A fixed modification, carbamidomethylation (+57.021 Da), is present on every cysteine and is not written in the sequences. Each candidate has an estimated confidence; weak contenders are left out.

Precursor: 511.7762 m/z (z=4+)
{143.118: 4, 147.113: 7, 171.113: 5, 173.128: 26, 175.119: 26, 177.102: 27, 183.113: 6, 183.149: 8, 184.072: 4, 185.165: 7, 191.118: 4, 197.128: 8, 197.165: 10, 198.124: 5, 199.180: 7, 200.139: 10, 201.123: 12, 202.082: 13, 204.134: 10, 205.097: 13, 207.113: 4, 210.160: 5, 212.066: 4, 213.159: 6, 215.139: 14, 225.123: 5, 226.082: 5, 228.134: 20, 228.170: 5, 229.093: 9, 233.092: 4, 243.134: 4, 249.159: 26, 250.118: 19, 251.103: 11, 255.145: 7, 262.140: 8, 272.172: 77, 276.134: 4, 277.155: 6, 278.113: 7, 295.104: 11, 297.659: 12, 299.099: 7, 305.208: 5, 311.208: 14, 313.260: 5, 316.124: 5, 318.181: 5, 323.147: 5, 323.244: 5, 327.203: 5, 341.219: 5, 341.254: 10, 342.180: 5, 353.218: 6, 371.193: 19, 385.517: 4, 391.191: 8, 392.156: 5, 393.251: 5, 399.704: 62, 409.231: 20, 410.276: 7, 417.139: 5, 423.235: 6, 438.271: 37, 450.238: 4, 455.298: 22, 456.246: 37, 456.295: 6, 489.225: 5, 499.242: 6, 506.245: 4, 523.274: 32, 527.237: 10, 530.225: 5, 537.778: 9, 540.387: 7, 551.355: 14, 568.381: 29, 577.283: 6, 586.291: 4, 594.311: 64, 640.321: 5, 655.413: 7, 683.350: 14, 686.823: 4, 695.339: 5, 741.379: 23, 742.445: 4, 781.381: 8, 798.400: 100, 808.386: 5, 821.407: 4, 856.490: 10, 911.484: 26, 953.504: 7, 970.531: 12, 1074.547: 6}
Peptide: KVLNLSSNNYLGFANHPR [0.75] / KVINLSSNNYLGFANHPR [0.20]
Ions assigned for the first candidate: int(LG-CO) (143.118), int(LG) (171.113), int(LS-CO) (173.128), y1 (175.119), int(GF-CO) (177.102), int(LS-H2O) (183.113), int(SN-H2O) (184.072), int(VL-CO) (185.165), int(LN-CO) (200.139), int(LS) (201.123), int(SN) (202.082), int(GF) (205.097), b2-H2O (210.160), int(VL) (213.159), int(LN) (228.134), b2 (228.170), int(NN) (229.093), int(YL-CO) (249.159), int(NY-CO) (250.118), y2-NH3 (255.145), y4^2 (262.140), y2 (272.172), int(GFA) (276.134), int(YL) (277.155), int(NY) (278.113), y5^2 (297.659), a3 (313.260), int(SNN) (316.124), int(LGF) (318.181), int(ANH) (323.147), b3-H2O (323.244), int(VLN) (327.203), int(LNL) (341.219), b3 (341.254), y6^2 (371.193), y7-NH3^2 (391.191), int(NNY) (392.156), y7^2 (399.704), y3 (409.231), b4-NH3 (438.271), b4 (455.298), y8^2 (456.246), y4-NH3 (506.245), y4 (523.274), y9^2 (537.778), a5 (540.387), b5-NH3 (551.355), b5 (568.381), y5-NH3 (577.283), y10-NH3^2 (586.291), y5 (594.311), b6 (655.413), y12-NH3^2 (686.823), y12^2 (695.339), y6 (741.379), b7 (742.445), y7-NH3 (781.381), y7 (798.400), b8 (856.490), y8 (911.484), b9-NH3 (953.504), b9 (970.531), y9 (1074.547)

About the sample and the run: The sample: organism: SEM1b microbial consortium (Ruminiclostridium thermocellum, Coprothermobacter proteolyticus, Methanothermobacter thermautotrophicus and others); material: cells from culture; medium: spruce cellulose medium; time: 23 h. Protease: trypsin. Fragmentation: HCD; instrument: Q Exactive.